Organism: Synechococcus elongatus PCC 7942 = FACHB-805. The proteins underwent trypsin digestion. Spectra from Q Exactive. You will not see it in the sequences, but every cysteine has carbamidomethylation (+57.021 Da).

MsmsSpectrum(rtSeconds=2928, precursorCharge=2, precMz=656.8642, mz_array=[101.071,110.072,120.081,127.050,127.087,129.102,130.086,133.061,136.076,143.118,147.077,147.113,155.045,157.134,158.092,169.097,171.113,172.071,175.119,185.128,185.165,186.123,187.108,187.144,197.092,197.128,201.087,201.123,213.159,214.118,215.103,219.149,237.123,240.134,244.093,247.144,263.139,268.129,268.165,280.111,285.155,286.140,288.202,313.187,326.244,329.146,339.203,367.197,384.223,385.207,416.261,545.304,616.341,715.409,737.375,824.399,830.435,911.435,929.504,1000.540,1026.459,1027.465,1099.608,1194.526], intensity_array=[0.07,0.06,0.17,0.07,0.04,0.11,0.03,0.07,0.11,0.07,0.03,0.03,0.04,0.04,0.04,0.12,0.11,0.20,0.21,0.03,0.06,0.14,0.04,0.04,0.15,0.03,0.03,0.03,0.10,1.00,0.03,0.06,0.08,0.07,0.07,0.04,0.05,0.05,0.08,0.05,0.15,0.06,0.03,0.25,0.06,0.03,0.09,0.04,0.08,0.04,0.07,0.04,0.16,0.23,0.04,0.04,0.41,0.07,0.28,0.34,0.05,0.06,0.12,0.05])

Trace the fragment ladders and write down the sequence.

Precursor record: m/z 656.8642 | charge 2+ | neutral mass 1311.714 Da.

The y ladder begins at 19.018 (water plus a proton) and is read from the C-terminus:
y1 175.119: +156.101 = R
y2 288.202: +113.083 = L/I
y3 416.261: +128.059 = Q
y4 545.304: +129.043 = E
y5 616.341: +71.037 = A
y6 715.409: +99.068 = V
y7 830.435: +115.026 = D
y8 929.504: +99.069 = V
y9 1000.540: +71.036 = A
y10 1099.608: +99.068 = V
Whole peptide (MH+) minus the last y ion: 213.11 = a gap that fits G + R, or N + V (order open)

Stepping through the b ions from the N-terminus, beginning from a proton (1.007):
b2 214.118: +213.111 = a gap that fits G + R, or N + V (order open)
b3 313.187: +99.069 = V
b4 384.223: +71.036 = A

Putting the steps together: <gap 213.111>VAVDVAEQLR. This is not a full sequence. L is written for L/I.

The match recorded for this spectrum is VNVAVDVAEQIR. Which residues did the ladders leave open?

213.111: VN, 213.111 by calculation
Total: 1311.715 Da calculated, 1311.714 Da from the precursor.

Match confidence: near certain
Labelled peaks: 175.119 [y1], 288.202 [y2], 416.261 [y3], 545.304 [y4], 616.341 [y5], 715.409 [y6], 830.435 [y7], 929.504 [y8], 1000.540 [y9], 1099.608 [y10], 214.118 [b2], 313.187 [b3], 384.223 [b4], 158.092 [y1-NH3], 197.092 [b2-NH3], 367.197 [b4-NH3], 186.123 [a2], 143.118 [int. VA-CO], 171.113 [int. VA], 187.108 [int. VD-CO], 201.087 [int. AE], 215.103 [int. VD], 285.155 [int. NVA], 286.140 [int. AVD], 329.146 [int. AEQ], 385.207 [int. VAVD], 101.071 [imm. Q]